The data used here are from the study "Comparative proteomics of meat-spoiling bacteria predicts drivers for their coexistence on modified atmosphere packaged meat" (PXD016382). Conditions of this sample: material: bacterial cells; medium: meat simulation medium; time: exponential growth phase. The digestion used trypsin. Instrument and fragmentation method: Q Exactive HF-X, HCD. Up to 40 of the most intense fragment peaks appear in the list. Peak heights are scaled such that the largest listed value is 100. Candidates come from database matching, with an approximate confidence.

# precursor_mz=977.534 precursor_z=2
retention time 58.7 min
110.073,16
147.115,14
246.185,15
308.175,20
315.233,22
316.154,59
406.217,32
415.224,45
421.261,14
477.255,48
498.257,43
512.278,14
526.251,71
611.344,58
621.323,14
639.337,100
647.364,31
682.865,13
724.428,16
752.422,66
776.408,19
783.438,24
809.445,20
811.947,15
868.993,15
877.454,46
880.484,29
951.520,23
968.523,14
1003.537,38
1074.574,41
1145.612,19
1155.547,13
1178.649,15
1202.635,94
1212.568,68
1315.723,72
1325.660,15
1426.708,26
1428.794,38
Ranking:
1. SMIGHLLGAAGAVEGIAC[Carbamidomethyl]VK | 0.99
Mods: carbamidomethylation on C18; Calculated mass: 1953.0176 Da; Cleavages seen: 15 of 19; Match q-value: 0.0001; Protein: 3-oxoacyl-[acyl-carrier-protein] synthase 2 (fabF, A0A2R7ZZI3); Position in protein: 334-353; Protein's organism: Carnobacterium divergens; Precursor neutral mass: 1953.053 Da; Order not fixed by the main ion series: S1-I3, G11-V13
Identified fragments:
110.073,16 = imm(H)
147.115,14 = y1
246.185,15 = y2
308.175,20 = internal-IGH
315.233,22 = ?
316.154,59 = ?
406.217,32 = y3
415.224,45 = ?
421.261,14 = internal-IGHL
477.255,48 = y4
498.257,43 = a5
512.278,14 = ?
526.251,71 = b5
611.344,58 = a6
621.323,14 = b6-H2O
639.337,100 = b6
647.364,31 = y6
682.865,13 = b15++
724.428,16 = a7
752.422,66 = b7
776.408,19 = y7
783.438,24 = y16++
809.445,20 = b8
811.947,15 = y17++
868.993,15 = ?
877.454,46 = ?
880.484,29 = b9
951.520,23 = b10
968.523,14 = parent-H2O++
1003.537,38 = y10
1074.574,41 = y11
1145.612,19 = y12
1155.547,13 = ?
1178.649,15 = b13
1202.635,94 = y13
1212.568,68 = ?
1315.723,72 = y14
1325.660,15 = ?
1426.708,26 = ?
1428.794,38 = y15
Probably co-isolated: SDLVITIGYDPIEYEAR/2 at m/z 977.51, with b3 316.154, b4 415.224, y7 877.454, y9 1155.547, y10 1212.568, y11 1325.660, y12 1426.708